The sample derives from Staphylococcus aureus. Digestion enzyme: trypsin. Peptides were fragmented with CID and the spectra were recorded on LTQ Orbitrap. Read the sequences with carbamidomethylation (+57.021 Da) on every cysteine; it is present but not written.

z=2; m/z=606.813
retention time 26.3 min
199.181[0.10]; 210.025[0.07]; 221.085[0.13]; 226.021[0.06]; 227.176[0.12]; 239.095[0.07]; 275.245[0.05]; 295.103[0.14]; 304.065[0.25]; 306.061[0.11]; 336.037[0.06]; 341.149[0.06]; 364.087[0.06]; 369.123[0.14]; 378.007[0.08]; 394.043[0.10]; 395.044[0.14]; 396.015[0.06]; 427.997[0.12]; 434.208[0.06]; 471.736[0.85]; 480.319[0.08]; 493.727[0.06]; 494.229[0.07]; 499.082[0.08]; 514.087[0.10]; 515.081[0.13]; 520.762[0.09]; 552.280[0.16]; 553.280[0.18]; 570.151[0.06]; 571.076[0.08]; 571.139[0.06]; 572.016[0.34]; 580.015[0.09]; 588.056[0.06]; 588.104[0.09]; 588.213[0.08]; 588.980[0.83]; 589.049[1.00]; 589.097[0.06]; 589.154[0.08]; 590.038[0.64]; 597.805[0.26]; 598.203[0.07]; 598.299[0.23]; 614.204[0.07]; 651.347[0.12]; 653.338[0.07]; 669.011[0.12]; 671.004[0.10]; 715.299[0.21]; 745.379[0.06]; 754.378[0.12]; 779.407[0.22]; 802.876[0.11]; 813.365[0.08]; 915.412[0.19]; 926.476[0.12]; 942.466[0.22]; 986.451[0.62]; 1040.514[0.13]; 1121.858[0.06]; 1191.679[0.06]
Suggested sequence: LIASIYM(+15.99)EEK, strong
Modified residues: oxidation on M7; Formula: C54H89N11O18S; Calculated mass: 1211.6108 Da; Matched intensity: 18%; Precursor neutral mass: 1211.611 Da; Order taken from the database: S4-I5, Y6-K10
Ion assignments:
- 986.451: y8
- 597.805: parent-H2O^2+
- 598.299: parent-NH3^2+
- 715.299: y5
- 915.412: y7
- 227.176: b2
- 199.181: a2
- 480.319: b5-H2O
- 493.727: y8^2+